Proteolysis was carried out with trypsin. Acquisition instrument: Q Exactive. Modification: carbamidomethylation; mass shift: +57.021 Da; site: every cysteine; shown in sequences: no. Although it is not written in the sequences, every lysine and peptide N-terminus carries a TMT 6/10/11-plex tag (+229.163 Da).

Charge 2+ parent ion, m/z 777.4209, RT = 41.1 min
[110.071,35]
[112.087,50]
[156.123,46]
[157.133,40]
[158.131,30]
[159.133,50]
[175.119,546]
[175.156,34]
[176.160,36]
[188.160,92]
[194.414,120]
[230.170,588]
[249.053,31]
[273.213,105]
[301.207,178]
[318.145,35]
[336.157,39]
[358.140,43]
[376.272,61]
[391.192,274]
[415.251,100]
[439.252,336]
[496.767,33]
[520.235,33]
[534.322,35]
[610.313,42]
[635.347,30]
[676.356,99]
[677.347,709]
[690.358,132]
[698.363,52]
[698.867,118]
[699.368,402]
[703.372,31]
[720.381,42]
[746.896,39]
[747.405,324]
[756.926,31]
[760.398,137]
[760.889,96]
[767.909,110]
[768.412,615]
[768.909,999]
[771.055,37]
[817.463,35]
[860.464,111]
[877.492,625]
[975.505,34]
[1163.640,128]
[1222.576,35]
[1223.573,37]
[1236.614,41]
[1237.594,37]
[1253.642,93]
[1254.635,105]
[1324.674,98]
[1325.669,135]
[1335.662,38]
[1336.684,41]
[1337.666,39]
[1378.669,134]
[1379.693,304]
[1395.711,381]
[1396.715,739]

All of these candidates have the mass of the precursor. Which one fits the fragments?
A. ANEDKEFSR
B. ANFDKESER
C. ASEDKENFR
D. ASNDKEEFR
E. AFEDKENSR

Option B. Totals of matched b and y ions: 6 for A, 13 for B, 5 for C, 5 for D and 5 for E.

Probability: 0.99
Peaks accounted for:
precursor-NH3++: 768.909
b4: 677.347
y5: 877.492
precursor-H2O++: 768.412
intact tag: 230.170
y1: 175.119
y5++: 439.252
b8: 1379.693
y3: 391.192
b1: 301.207
b8++: 690.358
b6: 1163.640
y5-NH3: 860.464
y8 isotope: 1254.635
a1: 273.213
b2: 415.251
y8: 1253.642
imm R-NH3: 112.087
y8-NH3: 1236.614
a3: 534.322
y6-NH3: 975.505
y6++: 496.767
y4: 520.235